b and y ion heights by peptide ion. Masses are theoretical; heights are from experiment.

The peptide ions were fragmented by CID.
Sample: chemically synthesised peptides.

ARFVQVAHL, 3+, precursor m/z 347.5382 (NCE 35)
(220.137,6) (y4++)
(228.146,6) (b2)
(237.645,7) (b4++)
(269.161,2) (y2)
(284.166,8) (y5++)
(301.674,100) (b5++)
(340.198,32) (y3)
(375.214,7) (b3)
(439.266,93) (y4)
(455.256,3) (b8++)
(474.282,22) (b4)
(567.325,12) (y5)
(602.341,10) (b5)

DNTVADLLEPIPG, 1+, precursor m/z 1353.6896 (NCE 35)
(512.271,4) (y5)
(625.356,2) (y6)
(729.341,5) (b7)
(738.440,1) (y7)
(842.425,14) (b8)
(924.504,1) (y9)
(971.468,90) (b9)
(1068.521,8) (b10)
(1181.605,100) (b11)
(1278.658,11) (b12)

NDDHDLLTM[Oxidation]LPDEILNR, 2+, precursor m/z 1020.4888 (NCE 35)
(289.162,3) (y2)
(402.246,14) (y3)
(482.163,8) (b4)
(515.330,10) (y4)
(597.190,27) (b5)
(644.373,33) (y5)
(665.855,2) (y11++)
(710.274,38) (b6)
(759.400,4) (y6)
(779.911,2) (y13++)
(819.869,6) (b14++)
(823.358,56) (b7)
(848.440,38) (y14++)
(856.452,100) (y7)
(876.411,6) (b15++)
(905.954,70) (y15++)
(924.406,17) (b8)
(933.433,4) (b16++)
(963.467,10) (y16++)
(969.536,52) (y8)
(1071.441,23) (b9)
(1116.572,20) (y9)
(1184.525,43) (b10)
(1217.620,84) (y10)
(1330.703,39) (y11)
(1396.605,19) (b12)
(1443.788,28) (y12)
(1525.647,8) (b13)
(1558.815,19) (y13)
(1638.732,12) (b14)
(1865.859,6) (b16)

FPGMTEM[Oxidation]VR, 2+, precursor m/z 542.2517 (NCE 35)
(175.119,2) (y1)
(245.128,7) (b2)
(274.187,2) (y2)
(302.150,6) (b3)
(326.160,2) (y5++)
(421.223,4) (y3)
(433.190,7) (b4)
(468.717,100) (y8++)
(550.265,6) (y4)
(651.313,34) (y5)
(663.281,2) (b6)
(782.354,8) (y6)
(810.316,2) (b7)
(839.375,50) (y7)
(909.384,3) (b8)
(936.428,6) (y8)

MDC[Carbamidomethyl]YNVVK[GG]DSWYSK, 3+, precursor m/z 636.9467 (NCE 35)
(199.108,1) (y3++)
(234.145,6) (y2)
(247.075,13) (b2)
(397.208,13) (y3)
(407.105,10) (b3)
(514.246,67) (y7++)
(562.747,9) (b8++)
(563.780,77) (y8++)
(570.169,3) (b4)
(583.287,15) (y4)
(613.314,17) (y9++)
(620.260,11) (b9++)
(663.776,2) (b10++)
(670.320,35) (y5)
(684.212,11) (b5)
(751.867,25) (y11++)
(756.816,4) (b11++)
(783.280,43) (b6)
(785.346,69) (y6)
(831.883,76) (y12++)
(838.348,3) (b12++)
(881.864,9) (b13++)
(882.348,22) (b7)
(889.396,100) (y13++)
(1027.484,37) (y7)
(1126.553,11) (y8)

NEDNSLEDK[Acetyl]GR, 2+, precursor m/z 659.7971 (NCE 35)
(232.140,20) (y2)
(244.093,25) (b2)
(323.661,4) (y5++)
(359.120,14) (b3)
(402.246,58) (y3)
(473.163,17) (b4)
(517.273,70) (y4)
(538.254,3) (y9++)
(544.231,10) (b9++)
(560.195,21) (b5)
(602.776,14) (y10++)
(646.315,100) (y5)
(673.279,10) (b6)
(759.400,53) (y6)
(802.321,14) (b7)
(846.432,51) (y7)
(917.348,26) (b8)
(960.474,41) (y8)
(1075.501,93) (y9)
(1087.454,13) (b9)
(1144.475,4) (b10)

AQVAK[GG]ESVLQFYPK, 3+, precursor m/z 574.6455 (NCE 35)
(200.103,24) (b2)
(244.166,10) (y2)
(277.652,2) (y4++)
(299.171,14) (b3)
(341.682,2) (y5++)
(370.208,7) (b4)
(371.198,2) (b6++)
(398.224,18) (y6++)
(407.229,17) (y3)
(414.714,5) (b7++)
(447.758,5) (y7++)
(464.248,15) (b8++)
(491.274,4) (y8++)
(520.790,15) (b9++)
(554.297,84) (y4)
(555.795,24) (y9++)
(584.820,2) (b10++)
(612.346,7) (b5)
(658.354,14) (b11++)
(676.864,16) (y10++)
(682.356,28) (y5)
(712.383,89) (y11++)
(739.886,15) (b12++)
(741.389,2) (b6)
(761.917,100) (y12++)
(788.412,3) (b13++)
(795.440,42) (y6)
(828.421,4) (b7)
(894.508,4) (y7)
(927.489,7) (b8)
(981.540,2) (y8)

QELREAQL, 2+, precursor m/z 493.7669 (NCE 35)
(260.160,18) (y2)
(364.190,9) (b6++)
(428.220,100) (b7++)
(616.341,9) (y5)
(727.373,27) (b6)
(729.425,18) (y6)

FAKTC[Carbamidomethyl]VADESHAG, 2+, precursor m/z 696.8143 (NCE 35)
(284.135,12) (y3)
(308.122,1) (y6++)
(343.641,3) (y7++)
(347.208,13) (b3)
(354.181,1) (b6++)
(371.167,12) (y4)
(389.699,1) (b7++)
(447.213,3) (b8++)
(448.255,30) (b4)
(500.210,38) (y5)
(511.734,9) (b9++)
(523.714,4) (y10++)
(555.250,4) (b10++)
(587.761,100) (y11++)
(608.286,17) (b5)
(615.237,80) (y6)
(623.280,80) (y12++)
(659.298,99) (b12++)
(686.274,29) (y7)
(707.354,13) (b6)
(778.392,16) (b7)
(785.342,14) (y8)
(893.419,48) (b8)
(945.373,59) (y9)
(1022.461,26) (b9)
(1046.421,85) (y10)
(1109.493,12) (b10)

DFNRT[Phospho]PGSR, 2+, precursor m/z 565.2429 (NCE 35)
(175.119,1) (y1)
(262.151,2) (y2)
(377.146,1) (b3)
(416.225,100) (y4)
(434.195,3) (y7++)
(434.671,1) (b7++)
(507.729,57) (y8++)
(533.247,4) (b4)
(714.261,28) (b5)
(753.340,1) (y6)
(868.335,2) (b7)

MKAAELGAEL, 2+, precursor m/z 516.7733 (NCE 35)
(260.143,9) (b2)
(261.145,16) (y2)
(322.675,4) (b6++)
(331.180,4) (b3)
(332.182,13) (y3)
(351.186,5) (b7++)
(386.705,6) (b8++)
(389.203,13) (y4)
(402.217,16) (b4)
(451.226,100) (b9++)
(502.287,33) (y5)
(531.260,18) (b5)
(631.330,13) (y6)
(644.344,32) (b6)
(701.365,6) (b7)
(702.367,3) (y7)
(772.402,28) (b8)
(773.404,32) (y8)
(901.499,44) (y9)

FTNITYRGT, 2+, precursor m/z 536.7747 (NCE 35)
(177.087,2) (y2)
(249.123,13) (b2)
(333.188,6) (y3)
(363.166,18) (b3)
(412.717,7) (y7++)
(448.735,34) (b7++)
(463.241,7) (y8++)
(476.250,37) (b4)
(477.246,13) (b8++)
(496.251,31) (y4)
(577.298,9) (b5)
(597.299,100) (y5)
(710.383,19) (y6)
(740.361,2) (b6)
(824.426,45) (y7)
(896.462,6) (b7)
(925.474,4) (y8)

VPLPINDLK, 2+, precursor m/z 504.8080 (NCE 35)
(147.113,1) (y1)
(197.128,16) (b2)
(260.197,42) (y2)
(310.213,17) (b3)
(350.205,6) (y6++)
(407.265,17) (b4)
(455.274,79) (y8++)
(489.267,1) (y4)
(602.351,2) (y5)
(699.404,100) (y6)
(749.419,67) (b7)
(812.488,30) (y7)
(862.503,4) (b8)
(909.540,7) (y8)

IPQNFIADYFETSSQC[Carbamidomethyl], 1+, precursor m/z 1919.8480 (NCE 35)
(582.219,2) (y5)
(600.314,15) (b5)
(711.261,8) (y6)
(713.398,17) (b6)
(784.435,12) (b7)
(858.330,2) (y7)
(899.462,79) (b8)
(1021.393,17) (y8)
(1062.526,9) (b9)
(1136.420,3) (y9)
(1207.457,18) (y10)
(1209.594,39) (b10)
(1320.541,10) (y11)
(1338.636,42) (b11)
(1439.684,27) (b12)
(1467.610,11) (y12)
(1526.716,14) (b13)
(1581.653,7) (y13)
(1709.711,21) (y14)
(1741.807,100) (b15)
(1806.764,76) (y15)